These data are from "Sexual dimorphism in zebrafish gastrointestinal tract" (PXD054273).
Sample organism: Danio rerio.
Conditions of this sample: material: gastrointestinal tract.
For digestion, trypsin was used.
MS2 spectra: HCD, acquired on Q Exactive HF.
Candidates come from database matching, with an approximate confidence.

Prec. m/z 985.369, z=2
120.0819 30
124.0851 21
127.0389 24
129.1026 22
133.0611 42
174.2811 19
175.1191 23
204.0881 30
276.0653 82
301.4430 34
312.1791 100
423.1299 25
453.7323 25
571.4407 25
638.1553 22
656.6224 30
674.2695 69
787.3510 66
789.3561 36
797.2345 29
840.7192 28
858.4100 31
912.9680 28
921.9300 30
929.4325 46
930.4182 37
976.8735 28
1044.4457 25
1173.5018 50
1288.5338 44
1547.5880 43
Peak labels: 175.1191 -> y1 | 312.1791 -> y2 | 674.2695 -> y5 | 787.3510 -> y6 | 929.4325 -> y8 | 1044.4457 -> y9 | 1173.5018 -> y10 | 1288.5338 -> y11 | 1547.5880 -> y14 | 276.0653 -> b2 | 423.1299 -> b3 | 797.2345 -> b7 | 976.8735 -> p-NH3++ | 120.0819 -> immonium F
Shortlist:
- DC[+57.0215]FDGSDEDAALC[+57.0215]SDHR: very high, 99%
Molecular formula: C76H112N24O34S2
Intensity explained: 58%
Backbone bonds with an ion: 10 of 16
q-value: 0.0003
Protein match: Low-density lipoprotein receptor-related protein 2 (lrp2b, A0A8M9Q8X3)
Location: 3570-3586
Neutral mass: 1968.723 Da
Order not shown by the fragments: D1-C2, D4-S6, C13-D15